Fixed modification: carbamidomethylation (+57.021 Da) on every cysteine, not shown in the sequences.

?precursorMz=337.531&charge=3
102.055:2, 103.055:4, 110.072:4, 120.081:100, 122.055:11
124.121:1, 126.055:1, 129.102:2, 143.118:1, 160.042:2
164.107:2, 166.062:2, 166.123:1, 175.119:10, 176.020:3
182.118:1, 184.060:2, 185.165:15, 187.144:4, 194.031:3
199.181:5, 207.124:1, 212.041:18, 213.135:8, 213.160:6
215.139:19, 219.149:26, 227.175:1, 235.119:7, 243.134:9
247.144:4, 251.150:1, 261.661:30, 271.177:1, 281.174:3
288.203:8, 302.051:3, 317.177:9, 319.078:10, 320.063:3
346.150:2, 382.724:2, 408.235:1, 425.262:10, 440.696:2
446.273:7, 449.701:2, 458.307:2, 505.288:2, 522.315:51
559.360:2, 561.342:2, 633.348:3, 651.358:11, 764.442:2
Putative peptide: FVIEPHIR, 99%
Modified residues: none
Theoretical neutral mass: 1009.5709 Da
Cleavages seen: 6 of 7
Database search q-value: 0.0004
Species: Burkholderia thailandensis
Assigned peaks:
102.055:2 (immonium E), 103.055:4 (none), 110.072:4 (immonium H), 120.081:100 (immonium F), 122.055:11 (none)
124.121:1 (none), 126.055:1 (none), 129.102:2 (none), 143.118:1 (none), 160.042:2 (none)
164.107:2 (none), 166.062:2 (none), 166.123:1 (none), 175.119:10 (y1), 176.020:3 (none)
182.118:1 (none), 184.060:2 (none), 185.165:15 (internal-VI-28), 187.144:4 (none), 194.031:3 (none)
199.181:5 (none), 207.124:1 (internal-PH-28), 212.041:18 (none), 213.135:8 (y3^2), 213.160:6 (internal-VI)
215.139:19 (internal-IE-28), 219.149:26 (a2), 227.175:1 (none), 235.119:7 (internal-PH), 243.134:9 (internal-IE)
247.144:4 (b2), 251.150:1 (internal-HI), 261.661:30 (y4^2), 271.177:1 (y2-17), 281.174:3 (none)
288.203:8 (y2), 302.051:3 (none), 317.177:9 (y5-18^2), 319.078:10 (none), 320.063:3 (none)
346.150:2 (none), 382.724:2 (y6^2), 408.235:1 (y3-17), 425.262:10 (y3), 440.696:2 (none)
446.273:7 (none), 449.701:2 (none), 458.307:2 (none), 505.288:2 (y4-17), 522.315:51 (y4)
559.360:2 (none), 561.342:2 (none), 633.348:3 (y5-18), 651.358:11 (y5), 764.442:2 (y6)

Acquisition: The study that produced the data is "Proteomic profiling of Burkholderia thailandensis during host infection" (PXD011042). Species in the dataset: Homo sapiens and Burkholderia thailandensis. Experimental condition: extract: total lysate (input); fraction: gel band 10. Digestion was done with trypsin. Mass spectrometer used: Q Exactive.